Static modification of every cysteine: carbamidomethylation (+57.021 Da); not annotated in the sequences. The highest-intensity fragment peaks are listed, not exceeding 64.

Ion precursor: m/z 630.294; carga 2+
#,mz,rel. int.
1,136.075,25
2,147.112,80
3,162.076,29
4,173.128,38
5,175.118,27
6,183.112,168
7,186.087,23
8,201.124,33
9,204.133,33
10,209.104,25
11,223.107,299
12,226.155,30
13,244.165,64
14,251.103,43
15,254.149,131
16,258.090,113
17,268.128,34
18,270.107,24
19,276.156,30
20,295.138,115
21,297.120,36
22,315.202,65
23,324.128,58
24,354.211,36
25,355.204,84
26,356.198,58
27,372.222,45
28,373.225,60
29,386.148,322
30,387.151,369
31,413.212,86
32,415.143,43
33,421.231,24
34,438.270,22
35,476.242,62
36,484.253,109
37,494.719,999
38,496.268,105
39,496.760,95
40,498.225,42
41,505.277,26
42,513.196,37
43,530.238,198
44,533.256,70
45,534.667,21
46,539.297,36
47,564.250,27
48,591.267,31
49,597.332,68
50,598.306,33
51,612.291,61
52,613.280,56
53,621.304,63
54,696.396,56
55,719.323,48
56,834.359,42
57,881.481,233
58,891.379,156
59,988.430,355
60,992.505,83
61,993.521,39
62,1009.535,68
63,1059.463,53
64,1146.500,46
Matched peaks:
147.112 → y1+
173.128 → a2+
183.112 → b2-H2O+
186.087 → GGA internal
201.124 → b2+
204.133 → y2+
244.165 → a3+
254.149 → b3-H2O+
270.107 → PGD internal
476.242 → y6+
494.719 → y11++
530.238 → y12++
591.267 → y7+
719.323 → y8+
834.359 → y9+
891.379 → y10+
988.430 → y11+
1059.463 → y12+
1146.500 → y13+
Likeliest peptide: ISAPGDQDSGGAGK (high, 99%)
Bonds covered: 10 of 13
Species: Cricetulus griseus
Precursor neutral mass: 1258.573 Da
Residues the ladder does not order: S9-A12

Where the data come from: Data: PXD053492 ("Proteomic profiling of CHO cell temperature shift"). Sampled organism(s): Cricetulus griseus. The sample: strain: CHO-K1 (monoclonal antibody producing); material: cells; medium: SFM-II; treatment: temperature shift to 31 °C. Protein digestion was performed with trypsin. MS/MS on Orbitrap Eclipse, fragmentation by HCD.